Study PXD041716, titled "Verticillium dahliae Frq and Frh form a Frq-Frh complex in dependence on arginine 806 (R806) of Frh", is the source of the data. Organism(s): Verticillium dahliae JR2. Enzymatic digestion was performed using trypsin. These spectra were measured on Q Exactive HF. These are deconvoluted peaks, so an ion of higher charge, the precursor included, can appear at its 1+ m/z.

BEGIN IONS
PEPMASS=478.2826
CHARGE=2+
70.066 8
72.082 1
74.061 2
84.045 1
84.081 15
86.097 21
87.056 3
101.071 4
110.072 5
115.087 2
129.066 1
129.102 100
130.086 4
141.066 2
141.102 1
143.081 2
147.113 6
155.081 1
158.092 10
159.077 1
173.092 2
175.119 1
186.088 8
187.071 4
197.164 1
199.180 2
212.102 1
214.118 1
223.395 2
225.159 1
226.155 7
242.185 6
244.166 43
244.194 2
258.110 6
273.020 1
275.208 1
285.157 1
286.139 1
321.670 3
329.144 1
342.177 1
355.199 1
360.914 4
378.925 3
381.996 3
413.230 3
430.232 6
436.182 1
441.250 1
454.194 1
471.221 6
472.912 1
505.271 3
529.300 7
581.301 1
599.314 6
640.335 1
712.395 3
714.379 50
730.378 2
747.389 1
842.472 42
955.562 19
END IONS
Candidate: IKGQVGEPK 99%
Mods: none
Chemical formula: C42H74N12O13
Theoretical neutral mass: 954.5498 Da
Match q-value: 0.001
Explained peaks: 70.066 imm. P; 72.082 imm. V; 84.045 imm. E-H2O; 84.081 imm. K-NH3; 86.097 imm. L/I; 101.071 imm. Q; 129.102 y1-H2O; 130.086 y1-NH3; 147.113 y1; 158.092 internal GQ-CO; 159.077 internal GE-CO; 186.088 internal GQ; 187.071 internal GE; 225.159 b2-NH3; 226.155 y2-H2O; 242.185 b2; 244.166 y2; 285.157 internal GQV; 286.139 internal VGE; 342.177 internal GQVG; 355.199 y3-H2O; 413.230 y8-NH3^2; 430.232 y4; 529.300 y5; 640.335 y6-NH3; 712.395 b7; 714.379 y7; 842.472 y8; 955.562 prec